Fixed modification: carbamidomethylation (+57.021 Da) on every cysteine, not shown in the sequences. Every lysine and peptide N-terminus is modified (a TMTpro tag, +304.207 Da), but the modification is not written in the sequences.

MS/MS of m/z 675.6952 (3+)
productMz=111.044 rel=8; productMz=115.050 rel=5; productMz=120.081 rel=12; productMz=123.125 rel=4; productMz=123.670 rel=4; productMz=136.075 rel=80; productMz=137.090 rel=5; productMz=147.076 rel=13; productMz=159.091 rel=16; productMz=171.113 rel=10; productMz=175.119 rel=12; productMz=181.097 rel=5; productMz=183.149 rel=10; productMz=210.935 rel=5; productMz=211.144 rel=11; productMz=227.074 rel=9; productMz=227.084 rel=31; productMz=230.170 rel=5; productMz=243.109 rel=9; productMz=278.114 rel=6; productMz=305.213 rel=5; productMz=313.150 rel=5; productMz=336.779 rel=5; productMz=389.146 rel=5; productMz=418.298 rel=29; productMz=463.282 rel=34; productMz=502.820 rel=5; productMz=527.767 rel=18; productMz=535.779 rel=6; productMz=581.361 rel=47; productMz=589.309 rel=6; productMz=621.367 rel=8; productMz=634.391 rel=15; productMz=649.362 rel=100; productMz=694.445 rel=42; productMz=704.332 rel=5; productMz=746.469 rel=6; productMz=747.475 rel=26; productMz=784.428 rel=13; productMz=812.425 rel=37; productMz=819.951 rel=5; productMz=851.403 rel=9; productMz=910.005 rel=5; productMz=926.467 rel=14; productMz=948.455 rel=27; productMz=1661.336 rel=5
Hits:
1. LYIPTNAPFDLWDR (prob. 0.98)
Modified residues: only the fixed ones | Precursor error: -2.7 ppm | Intensity explained: 40% | Precursor neutral mass: 2024.064 Da
Assigned peaks:
136.075: immonium Y
581.361: b2
694.445: b3
418.298: b1
948.455: y7
159.091: immonium W
175.119: y1
120.081: immonium F
851.403: y6
589.309: y4
704.332: y5
313.150: int. PTN
305.213: intact tag

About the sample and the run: Proteolysis: trypsin. The instrument used was Orbitrap Exploris 480. Charge deconvolution was applied to those fragments whose charge was readable.